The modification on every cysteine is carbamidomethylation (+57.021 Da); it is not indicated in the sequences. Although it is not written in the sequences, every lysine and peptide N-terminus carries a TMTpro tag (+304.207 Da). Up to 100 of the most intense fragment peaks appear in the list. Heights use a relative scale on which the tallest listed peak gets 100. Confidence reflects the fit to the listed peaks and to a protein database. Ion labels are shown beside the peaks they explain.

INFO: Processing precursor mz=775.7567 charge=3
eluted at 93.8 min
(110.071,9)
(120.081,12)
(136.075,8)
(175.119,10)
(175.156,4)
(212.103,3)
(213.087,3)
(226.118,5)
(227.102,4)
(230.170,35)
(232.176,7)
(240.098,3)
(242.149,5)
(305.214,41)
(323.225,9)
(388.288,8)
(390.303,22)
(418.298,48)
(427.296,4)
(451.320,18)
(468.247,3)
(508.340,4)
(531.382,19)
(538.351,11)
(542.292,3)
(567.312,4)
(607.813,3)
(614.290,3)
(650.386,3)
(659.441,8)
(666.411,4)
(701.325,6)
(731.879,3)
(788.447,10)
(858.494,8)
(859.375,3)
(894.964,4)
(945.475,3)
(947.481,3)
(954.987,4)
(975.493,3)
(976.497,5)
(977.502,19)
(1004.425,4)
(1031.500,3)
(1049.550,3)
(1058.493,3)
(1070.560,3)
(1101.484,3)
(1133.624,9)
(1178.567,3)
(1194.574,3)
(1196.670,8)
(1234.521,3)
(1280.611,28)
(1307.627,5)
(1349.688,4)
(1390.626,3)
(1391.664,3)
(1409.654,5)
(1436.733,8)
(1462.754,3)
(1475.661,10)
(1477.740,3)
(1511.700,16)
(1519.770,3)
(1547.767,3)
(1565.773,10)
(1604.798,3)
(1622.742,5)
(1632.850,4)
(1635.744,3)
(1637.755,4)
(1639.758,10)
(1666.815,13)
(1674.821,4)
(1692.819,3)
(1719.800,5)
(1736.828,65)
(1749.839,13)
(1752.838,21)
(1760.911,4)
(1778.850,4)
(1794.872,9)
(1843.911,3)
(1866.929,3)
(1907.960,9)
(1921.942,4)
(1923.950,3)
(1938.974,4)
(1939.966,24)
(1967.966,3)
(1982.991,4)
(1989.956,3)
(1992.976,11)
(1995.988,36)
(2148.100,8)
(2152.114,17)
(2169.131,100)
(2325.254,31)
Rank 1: not identified
Observed mass: 2324.248 Da

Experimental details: The sample material stems from Mus musculus. Sample conditions: material: chondrocytes; extract: total protein (unenriched); fraction: 08. enzyme=trypsin. Measurements were performed with Orbitrap Fusion Lumos as the instrument.